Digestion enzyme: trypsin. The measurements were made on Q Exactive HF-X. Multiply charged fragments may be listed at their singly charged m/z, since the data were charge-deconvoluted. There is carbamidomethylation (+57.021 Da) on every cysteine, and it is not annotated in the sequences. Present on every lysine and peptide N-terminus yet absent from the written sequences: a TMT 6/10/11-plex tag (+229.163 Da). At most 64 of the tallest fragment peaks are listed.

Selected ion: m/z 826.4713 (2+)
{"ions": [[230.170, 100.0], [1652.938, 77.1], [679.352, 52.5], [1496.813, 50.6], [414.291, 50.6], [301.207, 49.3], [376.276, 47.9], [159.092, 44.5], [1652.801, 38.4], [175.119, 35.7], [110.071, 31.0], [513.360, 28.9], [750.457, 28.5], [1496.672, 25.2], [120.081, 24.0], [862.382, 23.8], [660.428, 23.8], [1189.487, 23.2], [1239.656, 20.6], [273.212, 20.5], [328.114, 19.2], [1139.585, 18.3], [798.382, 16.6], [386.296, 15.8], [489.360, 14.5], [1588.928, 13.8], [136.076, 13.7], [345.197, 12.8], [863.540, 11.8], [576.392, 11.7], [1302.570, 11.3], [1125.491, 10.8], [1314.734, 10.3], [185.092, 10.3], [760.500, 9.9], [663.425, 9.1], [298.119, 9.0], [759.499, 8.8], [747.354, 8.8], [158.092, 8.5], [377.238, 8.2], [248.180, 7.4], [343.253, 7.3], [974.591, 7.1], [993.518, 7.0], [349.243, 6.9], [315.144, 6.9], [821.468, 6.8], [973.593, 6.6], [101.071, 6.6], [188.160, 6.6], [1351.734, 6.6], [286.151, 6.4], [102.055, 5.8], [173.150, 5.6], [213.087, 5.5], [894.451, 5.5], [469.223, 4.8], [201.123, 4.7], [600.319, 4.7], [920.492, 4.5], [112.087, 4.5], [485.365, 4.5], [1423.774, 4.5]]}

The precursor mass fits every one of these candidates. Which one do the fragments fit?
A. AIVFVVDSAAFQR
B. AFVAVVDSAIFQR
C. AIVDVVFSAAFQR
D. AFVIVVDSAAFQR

AIVFVVDSAAFQR, choice A. b and y ion matches: 10 for A, 3 for B, 8 for C and 7 for D.

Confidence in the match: 0.99
Labelled peaks: {"101.07": "imm Q", "112.09": "imm R-17", "120.08": "imm F", "158.09": "y1-17", "175.12": "y1", "230.17": "whole tag", "273.21": "a1", "286.15": "y2-17", "301.21": "b1", "386.30": "a2", "414.29": "b2", "485.37": "a3", "513.36": "b3", "660.43": "b4", "679.35": "y6", "759.50": "b5", "973.59": "b7", "974.59": "b7 13C", "1139.59": "y10", "1351.73": "y12"}